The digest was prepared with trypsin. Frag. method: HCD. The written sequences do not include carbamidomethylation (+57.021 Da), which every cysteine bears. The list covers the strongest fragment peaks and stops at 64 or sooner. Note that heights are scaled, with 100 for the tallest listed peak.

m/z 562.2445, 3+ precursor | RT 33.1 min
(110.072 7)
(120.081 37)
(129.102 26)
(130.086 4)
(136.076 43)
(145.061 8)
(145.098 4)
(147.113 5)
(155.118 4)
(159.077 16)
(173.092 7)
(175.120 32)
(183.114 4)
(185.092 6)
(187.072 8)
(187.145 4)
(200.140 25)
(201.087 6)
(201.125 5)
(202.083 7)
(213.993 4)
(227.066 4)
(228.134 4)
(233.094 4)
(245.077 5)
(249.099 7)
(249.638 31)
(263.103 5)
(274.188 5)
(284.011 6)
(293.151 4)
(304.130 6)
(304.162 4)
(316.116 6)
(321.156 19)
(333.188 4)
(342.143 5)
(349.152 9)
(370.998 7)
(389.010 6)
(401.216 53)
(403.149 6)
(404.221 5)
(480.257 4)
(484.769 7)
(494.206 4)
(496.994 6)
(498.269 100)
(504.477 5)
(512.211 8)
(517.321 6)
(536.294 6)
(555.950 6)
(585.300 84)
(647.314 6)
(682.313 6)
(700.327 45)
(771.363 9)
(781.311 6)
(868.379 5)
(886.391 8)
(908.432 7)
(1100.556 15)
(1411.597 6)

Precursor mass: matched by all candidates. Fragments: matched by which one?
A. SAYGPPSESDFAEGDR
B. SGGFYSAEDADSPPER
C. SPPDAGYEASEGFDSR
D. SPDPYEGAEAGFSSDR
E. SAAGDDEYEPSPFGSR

Chosen: B (SGGFYSAEDADSPPER).

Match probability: 0.99
Ions assigned: immonium F 120.081, immonium Y 136.076, b2 145.061, internal-SA 159.077, internal-AE-CO 173.092, y1 175.120, internal-SP 185.092, internal-DA 187.072, internal-AE 201.087, b3 202.083, internal-ED-H2O 227.066, internal-ED 245.077, y4(2+) 249.638, y5(2+) 293.151, y2 304.162, internal-AED 316.116, a4 321.156, b4 349.152, y3 401.216, internal-SAED 403.149, y4-H2O 480.257, b5-H2O 494.206, y4 498.269, b5 512.211, y5 585.300, y6-H2O 682.313, y6 700.327, y7 771.363, b8-H2O 781.311, y8-H2O 868.379, y8 886.391